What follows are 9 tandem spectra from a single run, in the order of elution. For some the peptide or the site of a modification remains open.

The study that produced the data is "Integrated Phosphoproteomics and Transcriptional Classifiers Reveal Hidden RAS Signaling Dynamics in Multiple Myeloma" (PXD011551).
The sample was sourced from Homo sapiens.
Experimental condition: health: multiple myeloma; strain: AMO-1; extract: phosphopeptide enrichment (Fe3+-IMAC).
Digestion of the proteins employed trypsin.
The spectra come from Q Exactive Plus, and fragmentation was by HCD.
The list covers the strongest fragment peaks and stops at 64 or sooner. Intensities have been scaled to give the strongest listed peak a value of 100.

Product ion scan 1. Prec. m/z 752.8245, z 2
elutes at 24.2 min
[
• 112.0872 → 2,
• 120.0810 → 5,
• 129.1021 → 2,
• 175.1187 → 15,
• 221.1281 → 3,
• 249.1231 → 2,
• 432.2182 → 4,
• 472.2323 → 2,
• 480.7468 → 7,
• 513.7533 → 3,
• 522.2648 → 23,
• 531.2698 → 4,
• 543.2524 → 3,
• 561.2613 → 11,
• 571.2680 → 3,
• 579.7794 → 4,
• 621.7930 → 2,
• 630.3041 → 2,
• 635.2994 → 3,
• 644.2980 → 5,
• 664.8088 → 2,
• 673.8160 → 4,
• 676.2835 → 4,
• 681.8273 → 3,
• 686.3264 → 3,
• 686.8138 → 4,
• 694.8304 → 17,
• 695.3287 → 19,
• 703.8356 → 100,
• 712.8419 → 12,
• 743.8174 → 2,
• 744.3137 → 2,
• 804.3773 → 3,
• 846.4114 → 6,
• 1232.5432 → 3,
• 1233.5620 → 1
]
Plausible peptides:
1) FTDT[Phospho]RKDEQER | secure, 98%
Fragment ions: 112.09 R-NH3 immonium | 120.08 F immonium | 175.12 y1 | 221.13 a2 | 249.12 b2 | 432.22 y3 | 472.23 y7-NH3^2 | 480.75 y7^2 | 522.26 y8-H3PO4^2 | 543.25 y4-H2O | 561.26 y4 | 579.78 y9-H3PO4^2 | 630.30 y10-H3PO4^2 | 676.28 y5 | 703.84 precursor-H3PO4^2 | 743.82 precursor-H2O^2 | 744.31 precursor-NH3^2 | 804.38 y6 | 846.41 b7-H3PO4 | 1232.54 b10-H3PO4

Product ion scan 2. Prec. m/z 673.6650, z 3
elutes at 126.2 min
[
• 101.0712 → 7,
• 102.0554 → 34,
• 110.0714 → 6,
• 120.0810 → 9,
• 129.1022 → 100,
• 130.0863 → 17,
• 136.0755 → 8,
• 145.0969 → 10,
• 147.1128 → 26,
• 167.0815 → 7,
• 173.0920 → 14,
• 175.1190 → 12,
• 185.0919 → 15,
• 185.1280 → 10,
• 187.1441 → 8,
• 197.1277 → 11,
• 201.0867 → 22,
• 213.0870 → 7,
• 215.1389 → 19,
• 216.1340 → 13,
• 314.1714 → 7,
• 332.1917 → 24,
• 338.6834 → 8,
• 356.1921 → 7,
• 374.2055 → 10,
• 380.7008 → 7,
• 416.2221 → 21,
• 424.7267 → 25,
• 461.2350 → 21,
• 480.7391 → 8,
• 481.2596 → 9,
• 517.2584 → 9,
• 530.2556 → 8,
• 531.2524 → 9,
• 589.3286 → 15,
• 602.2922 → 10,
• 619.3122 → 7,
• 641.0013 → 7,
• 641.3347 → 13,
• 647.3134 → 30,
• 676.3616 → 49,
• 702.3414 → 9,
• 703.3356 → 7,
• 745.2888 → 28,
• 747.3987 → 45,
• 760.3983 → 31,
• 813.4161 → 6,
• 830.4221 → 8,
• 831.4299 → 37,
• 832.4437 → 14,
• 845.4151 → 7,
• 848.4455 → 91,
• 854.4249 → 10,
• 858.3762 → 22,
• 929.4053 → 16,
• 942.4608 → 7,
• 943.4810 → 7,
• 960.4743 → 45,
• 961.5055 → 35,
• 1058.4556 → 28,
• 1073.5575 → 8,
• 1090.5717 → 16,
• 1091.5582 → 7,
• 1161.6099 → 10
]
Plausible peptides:
1) KTGS[Phospho]YGALAEITASKEGQK | uncertain, 60%
2) KT[Phospho]GSYGALAEITASKEGQK | outside chance, 35%
The site of the modification is ambiguous.
Fragment ions, assuming the first: 101.07 Q immonium | 102.06 E immonium | 129.10 y1-H2O | 130.09 y1-NH3 | 136.08 Y immonium | 145.10 TA-CO internal | 147.11 y1 | 173.09 TA internal | 185.13 AL internal | 187.14 IT-CO internal | 197.13 IT-H2O internal | 201.09 AE internal | 215.14 IT internal | 216.13 SK internal | 314.17 LAE internal | 332.19 y3 | 338.68 y6^2 | 356.19 b4-H3PO4 | 374.21 y7^2 | 380.70 b8-H3PO4^2 | 416.22 b9-H3PO4^2 | 424.73 y8^2 | 461.24 y4 | 480.74 b10-H3PO4^2 | 589.33 y5 | 641.00 precursor-H3PO4^3 | 641.33 precursor-H3PO4^3 M+1 | 647.31 b7-H3PO4 | 676.36 y6 | 745.29 b7 | 747.40 y7 | 760.40 b8-H3PO4 | 831.43 b9-H3PO4 | 848.45 y8 | 858.38 b8 | 929.41 b9 | 960.47 b10-H3PO4 | 1058.46 b10 | 1073.56 b11-H3PO4 | 1090.57 y10 | 1161.61 y11

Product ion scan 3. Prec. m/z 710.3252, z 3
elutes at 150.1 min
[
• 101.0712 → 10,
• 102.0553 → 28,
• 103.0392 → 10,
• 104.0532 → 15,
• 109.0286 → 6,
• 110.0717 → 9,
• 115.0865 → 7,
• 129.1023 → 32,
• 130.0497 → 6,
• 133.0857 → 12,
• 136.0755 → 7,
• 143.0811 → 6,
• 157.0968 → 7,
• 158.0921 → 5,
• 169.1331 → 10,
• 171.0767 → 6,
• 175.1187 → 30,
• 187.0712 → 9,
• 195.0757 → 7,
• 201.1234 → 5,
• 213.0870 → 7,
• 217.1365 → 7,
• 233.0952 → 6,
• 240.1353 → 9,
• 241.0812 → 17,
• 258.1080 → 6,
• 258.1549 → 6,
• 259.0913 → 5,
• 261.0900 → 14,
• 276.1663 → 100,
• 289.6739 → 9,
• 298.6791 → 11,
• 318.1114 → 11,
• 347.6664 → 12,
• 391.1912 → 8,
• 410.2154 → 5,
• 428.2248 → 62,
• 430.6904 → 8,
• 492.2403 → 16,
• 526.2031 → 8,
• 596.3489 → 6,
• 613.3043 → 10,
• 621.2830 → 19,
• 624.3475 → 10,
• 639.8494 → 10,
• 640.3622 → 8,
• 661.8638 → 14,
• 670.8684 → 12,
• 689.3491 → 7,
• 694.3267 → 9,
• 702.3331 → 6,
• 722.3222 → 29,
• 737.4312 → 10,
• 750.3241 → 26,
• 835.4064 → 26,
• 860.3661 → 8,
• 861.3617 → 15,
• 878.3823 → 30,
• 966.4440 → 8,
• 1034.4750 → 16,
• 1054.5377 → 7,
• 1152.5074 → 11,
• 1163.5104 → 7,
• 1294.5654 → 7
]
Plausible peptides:
1) RTST[Phospho]PVIMEGVQEETDTR | uncertain, 45%
2) RTS[Phospho]TPVIMEGVQEETDTR | uncertain, 45%
3) RT[Phospho]STPVIMEGVQEETDTR | outside chance, 5%
The site of the modification is ambiguous.
Fragment ions, assuming the first: 101.07 Q immonium | 102.06 E immonium | 104.05 M immonium | 129.10 GV-CO internal | 157.10 GV internal | 158.09 y1-NH3 | 175.12 y1 | 187.07 EG internal | 233.10 ME-CO internal | 241.08 EE-H2O internal | 258.11 QE internal | 258.15 b2 | 259.09 EE internal | 261.09 ME internal | 276.17 y2 | 318.11 MEG internal | 391.19 y3 | 428.22 b4-H3PO4 | 430.69 y7-H2O^2 | 492.24 y4 | 526.20 b4 | 621.28 y5 | 624.35 b6-H3PO4 | 694.33 a6 | 722.32 b6 | 737.43 b7-H3PO4 | 750.32 y6 | 835.41 b7 | 860.37 y7-H2O | 861.36 y7-NH3 | 878.38 y7 | 966.44 b8 | 1034.48 y9 | 1054.54 b10-H3PO4 | 1152.51 b10 | 1163.51 y10 | 1294.57 y11

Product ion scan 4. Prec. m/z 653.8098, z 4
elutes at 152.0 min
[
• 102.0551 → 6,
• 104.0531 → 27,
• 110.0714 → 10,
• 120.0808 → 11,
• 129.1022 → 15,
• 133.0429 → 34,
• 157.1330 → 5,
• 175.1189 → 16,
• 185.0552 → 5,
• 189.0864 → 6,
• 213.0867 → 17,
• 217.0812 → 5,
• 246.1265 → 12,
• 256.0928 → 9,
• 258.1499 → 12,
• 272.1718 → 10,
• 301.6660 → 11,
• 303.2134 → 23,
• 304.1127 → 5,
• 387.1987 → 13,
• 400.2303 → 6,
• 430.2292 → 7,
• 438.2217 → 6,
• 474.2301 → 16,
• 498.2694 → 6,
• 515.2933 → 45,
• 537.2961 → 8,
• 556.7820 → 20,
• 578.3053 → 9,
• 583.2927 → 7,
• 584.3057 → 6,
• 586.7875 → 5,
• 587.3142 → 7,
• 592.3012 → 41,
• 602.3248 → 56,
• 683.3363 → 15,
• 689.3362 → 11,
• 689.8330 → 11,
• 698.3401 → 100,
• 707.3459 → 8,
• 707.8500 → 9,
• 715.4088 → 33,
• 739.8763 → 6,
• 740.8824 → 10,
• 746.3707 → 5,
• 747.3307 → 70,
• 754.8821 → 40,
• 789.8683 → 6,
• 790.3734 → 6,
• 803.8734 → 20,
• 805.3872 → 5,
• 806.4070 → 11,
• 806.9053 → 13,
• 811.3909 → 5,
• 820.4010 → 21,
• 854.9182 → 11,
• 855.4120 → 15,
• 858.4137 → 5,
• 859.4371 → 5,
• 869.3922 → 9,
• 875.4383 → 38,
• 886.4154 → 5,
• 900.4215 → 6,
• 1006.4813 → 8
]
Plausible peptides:
1) REAFAQRPSS[Phospho]APDLMC[Carbamidomethyl]LSPDRK | uncertain, 50%
2) REAFAQRPS[Phospho]SAPDLMC[Carbamidomethyl]LSPDRK | uncertain, 40%
The site of the modification is ambiguous.
Fragment ions, assuming the first: 102.06 E immonium | 104.05 M immonium | 120.08 F immonium | 129.10 y1-H2O | 133.04 C(cam) immonium | 213.09 PD internal | 258.15 y4^2 | 301.67 y5^2 | 303.21 y2 | 400.23 y3-H2O | 430.23 b7^2 | 438.22 y7^2 | 498.27 y4-NH3 | 515.29 y4 | 556.78 b10-H3PO4^2 | 592.30 b11-H3PO4^2 | 602.32 y5 | 698.34 b13-H3PO4^2 | 715.41 y6 | 747.33 b13^2 | 754.88 b14-H3PO4^2 | 803.87 b14^2 | 820.40 b15-H3PO4^2 | 858.41 y7-NH3 | 869.39 b15^2 | 875.44 y7 | 900.42 b16-H3PO4^2 | 1006.48 y8

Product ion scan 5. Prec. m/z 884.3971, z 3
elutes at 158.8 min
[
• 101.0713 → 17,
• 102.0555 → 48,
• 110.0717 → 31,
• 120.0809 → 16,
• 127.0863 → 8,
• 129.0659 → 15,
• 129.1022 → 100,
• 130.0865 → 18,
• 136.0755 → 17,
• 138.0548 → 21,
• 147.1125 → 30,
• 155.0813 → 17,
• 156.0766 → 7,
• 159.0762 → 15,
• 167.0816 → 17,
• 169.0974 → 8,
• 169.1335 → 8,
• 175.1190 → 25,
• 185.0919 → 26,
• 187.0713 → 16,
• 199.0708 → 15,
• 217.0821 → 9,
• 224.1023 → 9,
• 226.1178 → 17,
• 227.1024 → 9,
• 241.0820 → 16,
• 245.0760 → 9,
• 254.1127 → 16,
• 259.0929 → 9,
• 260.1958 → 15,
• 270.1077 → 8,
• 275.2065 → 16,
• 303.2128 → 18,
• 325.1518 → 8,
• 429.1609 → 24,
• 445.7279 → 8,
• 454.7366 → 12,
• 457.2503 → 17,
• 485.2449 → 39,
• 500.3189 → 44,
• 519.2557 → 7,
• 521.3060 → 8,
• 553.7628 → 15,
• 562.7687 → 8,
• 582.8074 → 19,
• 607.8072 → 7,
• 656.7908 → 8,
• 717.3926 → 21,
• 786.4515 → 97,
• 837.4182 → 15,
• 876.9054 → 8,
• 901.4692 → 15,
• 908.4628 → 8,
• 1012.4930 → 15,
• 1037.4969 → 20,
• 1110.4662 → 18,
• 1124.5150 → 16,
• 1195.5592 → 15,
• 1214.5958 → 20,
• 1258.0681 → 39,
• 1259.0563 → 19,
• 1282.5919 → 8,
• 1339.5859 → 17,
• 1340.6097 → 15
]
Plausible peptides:
1) AGEARPGPTAESASGPSEDPS[Phospho]VNFLK | probable, 90%
Fragment ions: 101.07 a2 | 102.06 E immonium | 120.08 F immonium | 129.07 b2 | 129.10 y1-H2O | 130.09 y1-NH3 | 147.11 y1 | 260.20 y2 | 429.16 PSED internal | 445.73 b10-H2O^2 | 454.74 b10^2 | 457.25 a5 | 485.24 b5 | 519.26 b11^2 | 521.31 y4 | 553.76 b12-H2O^2 | 562.77 b12^2 | 607.81 y11-H3PO4^2 | 656.79 y11^2 | 786.45 y7-H3PO4 | 837.42 b9 | 901.47 y8-H3PO4 | 908.46 b10 | 1037.50 b11 | 1124.52 b12 | 1195.56 b13 | 1214.60 y11-H3PO4 | 1282.59 b14

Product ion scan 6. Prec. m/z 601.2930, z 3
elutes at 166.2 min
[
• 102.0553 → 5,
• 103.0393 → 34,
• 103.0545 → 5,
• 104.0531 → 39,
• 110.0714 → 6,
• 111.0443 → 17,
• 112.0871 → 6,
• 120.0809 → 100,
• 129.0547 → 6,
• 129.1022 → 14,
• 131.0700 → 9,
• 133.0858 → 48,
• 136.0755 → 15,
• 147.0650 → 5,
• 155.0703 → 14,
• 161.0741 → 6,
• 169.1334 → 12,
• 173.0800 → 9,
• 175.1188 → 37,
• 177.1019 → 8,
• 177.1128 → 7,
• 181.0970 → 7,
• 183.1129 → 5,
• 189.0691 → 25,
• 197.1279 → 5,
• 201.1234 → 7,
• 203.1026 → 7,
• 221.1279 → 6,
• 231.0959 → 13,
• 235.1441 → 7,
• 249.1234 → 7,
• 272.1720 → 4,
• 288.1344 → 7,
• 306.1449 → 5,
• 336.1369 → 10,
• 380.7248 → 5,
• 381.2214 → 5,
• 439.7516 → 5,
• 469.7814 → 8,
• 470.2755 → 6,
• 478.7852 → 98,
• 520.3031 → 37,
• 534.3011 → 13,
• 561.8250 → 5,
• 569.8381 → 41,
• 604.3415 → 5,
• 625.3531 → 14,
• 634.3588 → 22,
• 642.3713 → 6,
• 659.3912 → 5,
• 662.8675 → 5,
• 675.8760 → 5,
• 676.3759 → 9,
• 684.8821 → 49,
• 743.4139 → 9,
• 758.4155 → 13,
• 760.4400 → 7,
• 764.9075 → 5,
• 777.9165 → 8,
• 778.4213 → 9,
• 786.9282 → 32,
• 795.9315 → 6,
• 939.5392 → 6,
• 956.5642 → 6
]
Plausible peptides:
1) MGFTEVT[Phospho]PVTGASLRR | secure, 99%
Fragment ions: 102.06 E immonium | 104.05 M immonium | 112.09 R-NH3 immonium | 120.08 F immonium | 161.07 a2 | 169.13 PV-CO internal | 175.12 y1 | 183.11 VT-H2O internal | 189.07 b2 | 197.13 PV internal | 201.12 VT internal | 203.10 TE-CO internal | 221.13 FT-CO internal | 231.10 TE internal | 249.12 FT internal | 288.13 GFT-H2O internal | 306.14 GFT internal | 336.14 b3 | 380.72 y7^2 | 469.78 y9-H2O^2 | 470.28 y9-NH3^2 | 478.79 y9^2 | 520.30 y10-H3PO4^2 | 569.84 y11-H3PO4^2 | 634.36 y12-H3PO4^2 | 642.37 y6-NH3 | 659.39 y6 | 684.88 y13-H3PO4^2 | 743.41 y7-NH3 | 758.42 y14-H3PO4^2 | 760.44 y7 | 786.93 y15-H3PO4^2 | 939.54 y9-NH3 | 956.56 y9

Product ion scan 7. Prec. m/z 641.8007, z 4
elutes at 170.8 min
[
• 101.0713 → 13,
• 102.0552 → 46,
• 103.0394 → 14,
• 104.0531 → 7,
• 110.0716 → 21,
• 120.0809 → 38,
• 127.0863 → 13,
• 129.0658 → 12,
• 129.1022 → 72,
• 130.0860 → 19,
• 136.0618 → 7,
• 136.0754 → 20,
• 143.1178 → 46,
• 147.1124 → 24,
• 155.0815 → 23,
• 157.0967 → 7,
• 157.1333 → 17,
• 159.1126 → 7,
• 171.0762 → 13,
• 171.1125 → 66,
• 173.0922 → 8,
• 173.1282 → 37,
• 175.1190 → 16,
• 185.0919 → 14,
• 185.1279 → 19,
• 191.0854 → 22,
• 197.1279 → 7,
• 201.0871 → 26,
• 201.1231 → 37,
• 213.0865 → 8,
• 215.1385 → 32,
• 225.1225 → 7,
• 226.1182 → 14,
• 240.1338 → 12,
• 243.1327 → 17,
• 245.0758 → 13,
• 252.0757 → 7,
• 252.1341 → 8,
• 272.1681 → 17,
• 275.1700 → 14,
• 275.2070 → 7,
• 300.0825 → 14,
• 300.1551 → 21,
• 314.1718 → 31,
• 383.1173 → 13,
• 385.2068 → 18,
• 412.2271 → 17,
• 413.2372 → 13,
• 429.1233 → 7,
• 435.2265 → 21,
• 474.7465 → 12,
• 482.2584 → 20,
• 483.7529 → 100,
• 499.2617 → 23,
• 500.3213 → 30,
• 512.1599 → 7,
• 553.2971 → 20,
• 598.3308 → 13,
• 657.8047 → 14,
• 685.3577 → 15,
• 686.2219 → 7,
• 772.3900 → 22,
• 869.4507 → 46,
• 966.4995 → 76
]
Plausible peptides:
1) VAELALS[Phospho]LSSTSDDEPPSSVSHGAK | uncertain, 40%
2) VAELALSLS[Phospho]STSDDEPPSSVSHGAK | outside chance, 20%
3) VAELALSLSS[Phospho]TSDDEPPSSVSHGAK | outside chance, 20%
4) VAELALSLSSTS[Phospho]DDEPPSSVSHGAK | outside chance, 10%
The site of the modification is ambiguous.
Fragment ions, assuming the first: 101.07 GA-CO internal | 102.06 E immonium | 110.07 H immonium | 129.07 GA internal | 129.10 y1-H2O | 130.09 y1-NH3 | 143.12 a2 | 147.11 y1 | 157.10 PS-CO internal | 157.13 LA-CO internal | 171.11 b2 | 173.09 AE-CO internal | 185.09 PS internal | 185.13 LA internal | 201.09 AE internal | 201.12 y2-NH3 | 215.14 EL-CO internal | 225.12 EL-H2O internal | 243.13 EL internal | 245.08 DE internal | 275.17 y3 | 300.16 b3 | 314.17 AEL internal | 385.21 AELA internal | 412.23 y4 | 413.24 b4 | 435.23 y9^2 | 474.75 y10-H2O^2 | 483.75 y10^2 | 499.26 y5 | 598.33 y6 | 685.36 y7 | 772.39 y8 | 869.45 y9 | 966.50 y10

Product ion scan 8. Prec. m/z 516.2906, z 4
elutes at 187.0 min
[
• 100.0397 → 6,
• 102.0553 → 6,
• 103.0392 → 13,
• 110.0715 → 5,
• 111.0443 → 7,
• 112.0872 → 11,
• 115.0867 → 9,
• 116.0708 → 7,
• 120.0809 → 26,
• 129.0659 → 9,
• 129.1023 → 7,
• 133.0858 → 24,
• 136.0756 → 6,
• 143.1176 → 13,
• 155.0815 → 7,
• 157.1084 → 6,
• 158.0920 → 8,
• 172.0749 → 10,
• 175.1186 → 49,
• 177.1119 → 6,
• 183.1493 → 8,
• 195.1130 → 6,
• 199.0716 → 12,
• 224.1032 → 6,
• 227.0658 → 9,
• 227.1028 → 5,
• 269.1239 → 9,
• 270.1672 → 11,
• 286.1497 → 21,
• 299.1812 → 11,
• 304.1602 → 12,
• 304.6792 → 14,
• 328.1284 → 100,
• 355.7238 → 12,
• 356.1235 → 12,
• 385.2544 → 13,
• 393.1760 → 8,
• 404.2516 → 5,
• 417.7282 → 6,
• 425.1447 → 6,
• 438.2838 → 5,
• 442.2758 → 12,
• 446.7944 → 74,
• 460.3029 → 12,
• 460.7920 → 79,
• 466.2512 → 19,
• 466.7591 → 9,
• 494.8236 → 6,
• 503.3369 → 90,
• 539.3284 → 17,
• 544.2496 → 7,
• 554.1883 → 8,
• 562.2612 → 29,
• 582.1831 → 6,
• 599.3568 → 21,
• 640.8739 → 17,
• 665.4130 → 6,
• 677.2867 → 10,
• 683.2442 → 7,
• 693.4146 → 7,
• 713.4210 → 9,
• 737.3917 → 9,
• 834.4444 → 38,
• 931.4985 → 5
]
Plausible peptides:
1) RGGGLRLPLLPPES[Phospho]PGPLR | secure, 99%
Fragment ions: 102.06 E immonium | 112.09 R-NH3 immonium | 157.11 y1-H2O | 158.09 y1-NH3 | 175.12 y1 | 270.17 y5^2 | 299.18 b6^2 | 304.68 y6-H3PO4^2 | 355.72 b7^2 | 385.25 y3 | 404.25 b8^2 | 417.73 y8-H3PO4^2 | 442.28 y4 | 460.79 b9^2 | 466.25 y9-H3PO4^2 | 539.33 y5 | 693.41 b7-NH3 | 713.42 b14-H3PO4^2 | 737.39 y7-H3PO4 | 834.44 y8-H3PO4 | 931.50 y9-H3PO4

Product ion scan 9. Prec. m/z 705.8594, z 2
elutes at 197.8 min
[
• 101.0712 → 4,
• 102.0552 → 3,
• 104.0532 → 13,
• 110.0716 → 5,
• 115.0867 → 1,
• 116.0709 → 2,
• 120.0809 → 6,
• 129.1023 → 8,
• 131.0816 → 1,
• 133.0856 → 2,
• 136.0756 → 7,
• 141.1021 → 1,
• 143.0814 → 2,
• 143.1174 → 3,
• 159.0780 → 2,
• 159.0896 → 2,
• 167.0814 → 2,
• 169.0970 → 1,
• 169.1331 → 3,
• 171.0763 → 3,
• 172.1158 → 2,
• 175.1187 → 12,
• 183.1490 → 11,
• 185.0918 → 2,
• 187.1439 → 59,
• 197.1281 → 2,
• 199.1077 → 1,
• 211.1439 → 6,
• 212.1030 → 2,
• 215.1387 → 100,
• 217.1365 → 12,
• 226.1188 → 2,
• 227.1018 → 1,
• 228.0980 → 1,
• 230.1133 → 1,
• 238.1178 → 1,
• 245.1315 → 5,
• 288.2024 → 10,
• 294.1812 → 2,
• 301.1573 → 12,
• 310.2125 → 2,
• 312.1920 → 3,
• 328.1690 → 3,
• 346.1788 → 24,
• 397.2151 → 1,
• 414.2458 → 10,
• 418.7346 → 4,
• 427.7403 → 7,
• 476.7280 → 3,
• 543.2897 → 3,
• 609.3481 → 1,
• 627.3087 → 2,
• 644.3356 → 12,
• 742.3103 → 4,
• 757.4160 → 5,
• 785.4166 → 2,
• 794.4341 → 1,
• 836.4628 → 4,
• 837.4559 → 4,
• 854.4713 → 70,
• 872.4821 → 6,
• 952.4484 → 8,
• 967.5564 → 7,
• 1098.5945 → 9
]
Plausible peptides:
1) TLMLPLTEGS[Phospho]LR | probable, 95%
Fragment ions: 102.06 E immonium | 104.05 M immonium | 175.12 y1 | 183.15 LP-CO internal | 187.14 a2 | 197.13 b2-H2O | 211.14 LP internal | 215.14 b2 | 217.14 LM-CO internal | 245.13 LM internal | 288.20 y2 | 294.18 PLT-H2O internal | 312.19 PLT internal | 328.17 b3-H2O | 346.18 b3 | 414.25 y4-H3PO4 | 427.74 y8-H3PO4^2 | 476.73 y8^2 | 543.29 y5-H3PO4 | 644.34 y6-H3PO4 | 742.31 y6 | 757.42 y7-H3PO4 | 854.47 y8-H3PO4 | 952.45 y8 | 967.56 y9-H3PO4 | 1098.59 y10-H3PO4